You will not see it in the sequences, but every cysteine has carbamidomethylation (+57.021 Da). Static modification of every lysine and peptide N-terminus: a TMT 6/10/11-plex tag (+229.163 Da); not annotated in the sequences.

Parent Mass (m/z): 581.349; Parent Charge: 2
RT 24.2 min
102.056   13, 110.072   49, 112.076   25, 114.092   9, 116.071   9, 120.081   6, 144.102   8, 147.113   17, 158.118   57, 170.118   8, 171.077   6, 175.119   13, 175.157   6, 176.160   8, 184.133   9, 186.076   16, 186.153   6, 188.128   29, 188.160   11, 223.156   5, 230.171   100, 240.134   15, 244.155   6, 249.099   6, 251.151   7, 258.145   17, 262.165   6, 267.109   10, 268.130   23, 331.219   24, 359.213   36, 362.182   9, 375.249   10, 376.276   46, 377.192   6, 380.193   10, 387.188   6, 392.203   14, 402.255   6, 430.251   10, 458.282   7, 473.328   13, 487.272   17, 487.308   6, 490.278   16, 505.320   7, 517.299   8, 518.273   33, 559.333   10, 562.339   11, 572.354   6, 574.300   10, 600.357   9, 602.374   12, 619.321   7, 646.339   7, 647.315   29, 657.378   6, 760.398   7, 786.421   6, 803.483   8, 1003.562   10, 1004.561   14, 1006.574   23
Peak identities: 376.276 y1 +K, 505.320 y2 +E, 562.339 y3 +G, 803.483 y6 +AIG, 359.213 b1 +E, 430.251 b2 +A, 600.357 b4 +IG, 657.378 b5 +G, 786.421 b6 +E, 487.308 y2-H2O, 331.219 a1, 402.255 a2, 102.056 imm. E, 230.171 cleaved tag
Assignment: EAIGGEK
Conf.: tentative
Alternatives: EAIGEGK (speculative)
The order of two neighbouring residues is in doubt.

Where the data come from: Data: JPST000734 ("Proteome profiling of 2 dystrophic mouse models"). organism=Mus musculus. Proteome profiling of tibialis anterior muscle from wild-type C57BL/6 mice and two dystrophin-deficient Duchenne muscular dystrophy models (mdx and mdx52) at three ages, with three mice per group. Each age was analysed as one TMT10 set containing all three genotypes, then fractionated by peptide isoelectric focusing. Proteins were digested with trypsin. The instrument in this experiment was Q Exactive; ions were fragmented by HCD.